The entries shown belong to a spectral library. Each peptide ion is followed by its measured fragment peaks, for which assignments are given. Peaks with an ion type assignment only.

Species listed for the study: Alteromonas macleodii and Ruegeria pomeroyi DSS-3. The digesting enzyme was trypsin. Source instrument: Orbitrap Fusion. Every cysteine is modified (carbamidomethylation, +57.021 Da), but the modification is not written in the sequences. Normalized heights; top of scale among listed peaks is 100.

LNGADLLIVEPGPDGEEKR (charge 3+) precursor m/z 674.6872
-----
175.119 | 41 y1
228.134 | 17 b2
285.156 | 18 b3
415.703 | 14 y7(2+)
492.741 | 59 y9(2+)
567.278 | 15 b6-17
618.321 | 33 y5
887.417 | 19 y8
984.472 | 100 y9
1113.517 | 24 y10
1212.585 | 26 y11
-----
Reliability: 99%

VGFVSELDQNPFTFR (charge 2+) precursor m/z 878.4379
-----
157.097 | 7 b2
175.119 | 30 y1
177.102 | 8 GF-28 internal
187.107 | 7 VS internal
205.097 | 11 GF internal
217.082 | 9 SE internal
304.165 | 80 b3
322.187 | 16 y2
423.234 | 17 y3
650.328 | 8 y5-17
667.355 | 51 y5
781.400 | 25 y6
892.434 | 14 y7-17
909.457 | 48 y7
1024.485 | 54 y8
1137.569 | 47 y9
1266.609 | 28 y10
1336.619 | 10 y11-17
1353.645 | 100 y11
1452.715 | 14 y12
1453.712 | 16 y12 13C
-----
Reliability: 99%

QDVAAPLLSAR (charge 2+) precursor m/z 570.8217
-----
175.119 | 16 y1
183.113 | 9 LS-18 internal
183.149 | 6 PL-28 internal
201.123 | 22 LS internal
211.144 | 8 PL internal
216.097 | 7 a2
226.082 | 28 b2-18
227.066 | 10 b2-17
244.092 | 28 b2
325.150 | 14 b3-18
326.133 | 34 b3-17
328.707 | 9 y6(2+)
333.187 | 7 y3
343.161 | 15 b3
396.186 | 13 b4-18
397.171 | 19 b4-17
446.272 | 9 y4
467.225 | 7 b5-18
559.355 | 7 y5
561.816 | 16 p-18(2+)
656.407 | 100 y6
727.445 | 32 y7
798.482 | 48 y8
897.552 | 23 y9
1012.579 | 8 y10
-----
Reliability: 99%